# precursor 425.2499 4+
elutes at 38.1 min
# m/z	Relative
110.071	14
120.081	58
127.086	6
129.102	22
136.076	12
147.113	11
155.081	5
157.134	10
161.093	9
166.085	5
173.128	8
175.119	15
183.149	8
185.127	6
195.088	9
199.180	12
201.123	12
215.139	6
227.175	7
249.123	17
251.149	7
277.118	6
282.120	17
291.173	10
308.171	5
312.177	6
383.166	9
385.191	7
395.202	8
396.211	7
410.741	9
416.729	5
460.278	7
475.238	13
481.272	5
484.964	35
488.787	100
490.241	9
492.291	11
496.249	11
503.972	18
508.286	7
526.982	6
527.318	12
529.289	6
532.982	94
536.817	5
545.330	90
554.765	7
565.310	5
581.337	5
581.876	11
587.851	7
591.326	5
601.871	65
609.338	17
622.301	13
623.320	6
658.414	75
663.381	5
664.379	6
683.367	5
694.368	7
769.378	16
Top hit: TSGHLLLGVVRIYNR
Confidence: secure
Modifications: none
Monoisotopic mass: 1696.9737 Da
Precursor error: -1.9 ppm
Bond coverage: 11 of 14
Precursor neutral mass: 1696.970 Da
Order not shown by the fragments: V10-R11, I12-N14
Matched peaks:
175.119 y1
565.310 y4
410.741 y6++
460.278 y7++
488.787 y8++
545.330 y9++
601.871 y10++
658.414 y11++
484.964 y12+++
503.972 y13+++
532.982 y14+++
383.166 b4
496.249 b5
609.338 b6
536.817 y9-NH3++
591.326 b6-H2O
161.093 a2
581.337 a6
195.088 internal-GH
199.180 internal-LL-CO
227.175 internal-LL
251.149 internal-HL
282.120 internal-SGH
308.171 internal-GHL
395.202 internal-SGHL
110.071 H immonium
136.076 Y immonium

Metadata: Sample conditions: run type: standard. The fragments were produced by HCD. The peptides are synthetic standards.